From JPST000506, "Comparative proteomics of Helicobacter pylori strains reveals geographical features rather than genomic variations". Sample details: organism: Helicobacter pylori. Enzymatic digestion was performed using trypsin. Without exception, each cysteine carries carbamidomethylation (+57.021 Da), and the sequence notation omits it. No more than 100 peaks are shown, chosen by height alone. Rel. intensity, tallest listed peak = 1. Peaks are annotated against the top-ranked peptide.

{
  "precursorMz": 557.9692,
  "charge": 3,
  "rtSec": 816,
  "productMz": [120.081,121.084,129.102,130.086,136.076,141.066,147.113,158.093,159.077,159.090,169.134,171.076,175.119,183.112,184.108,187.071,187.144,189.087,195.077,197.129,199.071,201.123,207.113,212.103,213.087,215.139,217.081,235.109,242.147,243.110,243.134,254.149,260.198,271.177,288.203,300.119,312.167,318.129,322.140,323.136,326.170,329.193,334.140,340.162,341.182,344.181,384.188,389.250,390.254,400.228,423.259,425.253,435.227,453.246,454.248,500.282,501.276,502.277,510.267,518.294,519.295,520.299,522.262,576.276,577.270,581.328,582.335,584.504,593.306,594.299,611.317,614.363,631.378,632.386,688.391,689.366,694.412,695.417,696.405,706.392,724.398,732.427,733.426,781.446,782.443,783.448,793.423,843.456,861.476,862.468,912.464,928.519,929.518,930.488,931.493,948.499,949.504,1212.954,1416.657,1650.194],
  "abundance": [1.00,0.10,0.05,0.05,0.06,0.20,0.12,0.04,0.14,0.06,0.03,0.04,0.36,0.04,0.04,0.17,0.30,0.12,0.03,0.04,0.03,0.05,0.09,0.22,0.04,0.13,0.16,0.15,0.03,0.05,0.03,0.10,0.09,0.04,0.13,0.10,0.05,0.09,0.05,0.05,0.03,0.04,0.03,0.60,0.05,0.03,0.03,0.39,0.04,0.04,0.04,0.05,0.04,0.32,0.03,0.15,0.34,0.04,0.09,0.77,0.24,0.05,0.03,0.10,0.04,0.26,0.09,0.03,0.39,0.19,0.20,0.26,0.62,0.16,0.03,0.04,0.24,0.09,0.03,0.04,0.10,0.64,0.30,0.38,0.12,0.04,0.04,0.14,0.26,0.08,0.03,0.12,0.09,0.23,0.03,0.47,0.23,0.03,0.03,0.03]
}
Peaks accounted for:
175.119	y1 +R
288.203	y2 +I
389.250	y3 +T
518.294	y4 +E
631.378	y5 +L
732.427	y6 +T
948.499	y8 +SE
212.103	b2 +PN
340.162	b3 +Q
453.246	b4 +I
510.267	b5 +G
611.317	b6 +T
724.398	b7 +I
158.093	y1-NH3
271.177	y2-NH3
500.282	y4-H2O
843.456	y7-H2O
930.488	y8-H2O
195.077	b2-NH3
323.136	b3-NH3
593.306	b6-H2O
706.392	b7-H2O
793.423	b8-H2O
184.108	a2
312.167	a3
425.253	a4
696.405	a7
141.066	GT-H2O internal
159.077	GT internal
183.112	IS-H2O internal
187.144	TI-CO internal
189.087	SE-CO internal
197.129	TI-H2O internal
199.071	SE-H2O internal
201.123	IS internal
215.139	TI internal
217.081	SE internal
243.110	NQ internal
243.134	LE internal
300.119	SET-H2O internal
318.129	SET internal
326.170	ETL-H2O internal
344.181	ETL internal
390.254	y3 isotope
454.248	b4 isotope
519.295	y4 isotope
520.299	y4 2nd isotope
632.386	y5 isotope
733.426	y6 isotope
931.493	y8-H2O isotope
949.504	y8 isotope
Hits: {"PNQIGTISETLETIR": "99%"}
Modifications: none | Molecular formula: C71H122N20O26 | Theoretical neutral mass: 1670.8839 Da | Precursor error: +1.1 ppm | Protein: Enolase (eno, P48285) | Organism: Helicobacter pylori | Precursor neutral mass: 1670.886 Da | Residues whose order the peaks leave open: P1-N2, S8-E9